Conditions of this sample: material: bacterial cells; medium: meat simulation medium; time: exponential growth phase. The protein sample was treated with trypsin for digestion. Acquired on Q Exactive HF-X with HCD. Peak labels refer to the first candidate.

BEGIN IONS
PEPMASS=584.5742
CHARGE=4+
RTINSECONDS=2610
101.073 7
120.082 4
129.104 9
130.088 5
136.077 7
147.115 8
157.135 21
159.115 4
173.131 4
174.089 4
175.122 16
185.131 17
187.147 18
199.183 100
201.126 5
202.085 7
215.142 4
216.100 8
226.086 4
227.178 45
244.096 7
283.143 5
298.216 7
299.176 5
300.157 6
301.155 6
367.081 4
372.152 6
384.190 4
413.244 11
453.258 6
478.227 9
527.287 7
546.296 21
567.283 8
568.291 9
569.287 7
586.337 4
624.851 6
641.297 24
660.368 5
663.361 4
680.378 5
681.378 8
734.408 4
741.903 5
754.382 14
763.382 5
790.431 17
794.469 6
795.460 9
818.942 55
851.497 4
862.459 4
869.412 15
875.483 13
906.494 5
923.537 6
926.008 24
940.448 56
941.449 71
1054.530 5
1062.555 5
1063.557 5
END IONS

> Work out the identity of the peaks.
y1 +K 147.115
y5 546.296
y11 2+ 624.851
y12 2+ +A 660.368
y13 2+ +Y 741.903
y14 2+ +P 790.431
y14 3+ 527.287
y15 2+ +G 818.942
y16 2+ +I 875.483
y17 2+ +T 926.008
b2 +LA 185.131
b3 +N 299.176
y1-H2O 129.104
y1-NH3 130.088
y3-H2O 301.155
a2 157.135
immonium Q 101.073
immonium Y 136.077

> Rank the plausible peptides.
LANSVTIGPYAHLRPQANLGDK
Certainty: confident
Also possible: none

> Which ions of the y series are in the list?
y1, y5, y11, y12, y13, y14, y15, y16 and y17.

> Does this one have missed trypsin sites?
No.

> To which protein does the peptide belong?
Bifunctional protein GlmU (glmU, A0AB35G1A0, Leuconostoc gelidum), residues 321 to 342.